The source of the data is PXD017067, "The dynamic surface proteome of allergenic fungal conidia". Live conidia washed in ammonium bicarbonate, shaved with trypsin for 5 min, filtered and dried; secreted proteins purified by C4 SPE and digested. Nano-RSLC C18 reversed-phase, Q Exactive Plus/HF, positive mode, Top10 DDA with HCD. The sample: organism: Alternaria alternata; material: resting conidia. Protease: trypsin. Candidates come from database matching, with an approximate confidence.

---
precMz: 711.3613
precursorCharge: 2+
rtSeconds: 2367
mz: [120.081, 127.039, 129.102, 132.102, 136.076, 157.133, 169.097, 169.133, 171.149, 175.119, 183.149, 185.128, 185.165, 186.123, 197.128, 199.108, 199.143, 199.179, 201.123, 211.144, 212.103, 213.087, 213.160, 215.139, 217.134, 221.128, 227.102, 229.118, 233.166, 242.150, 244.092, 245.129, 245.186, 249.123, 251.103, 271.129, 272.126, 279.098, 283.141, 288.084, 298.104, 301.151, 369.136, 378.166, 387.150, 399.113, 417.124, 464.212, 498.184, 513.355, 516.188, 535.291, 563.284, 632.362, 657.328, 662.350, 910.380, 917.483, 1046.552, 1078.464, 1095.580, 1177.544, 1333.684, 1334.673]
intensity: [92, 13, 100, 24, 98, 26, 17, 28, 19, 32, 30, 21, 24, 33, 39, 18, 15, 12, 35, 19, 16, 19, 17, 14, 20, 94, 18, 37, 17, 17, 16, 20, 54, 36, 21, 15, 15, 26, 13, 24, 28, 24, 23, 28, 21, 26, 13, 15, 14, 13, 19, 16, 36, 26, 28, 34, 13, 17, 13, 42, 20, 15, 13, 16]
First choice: GKDYVVEDGDVLL
Posterior probability: 99%
Alternatives: none in contention
Modifications: none | Calculated monoisotopic mass: 1420.7086 Da | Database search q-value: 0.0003 | Precursor neutral mass: 1420.708 Da
Identified fragments: imm(Y) (136.076); y2 (245.186); b10 (1078.464); b5 (563.284); b6 (662.350); b2 (186.123); int. DYV (378.166); y1 (132.102); int. DGD (288.084); b3 (301.151); int. DGDV (387.150); b2-NH3 (169.097); a5 (535.291); b4 (464.212); int. GDV (272.126); b11 (1177.544); int. EDGD (417.124); b3-H2O (283.141)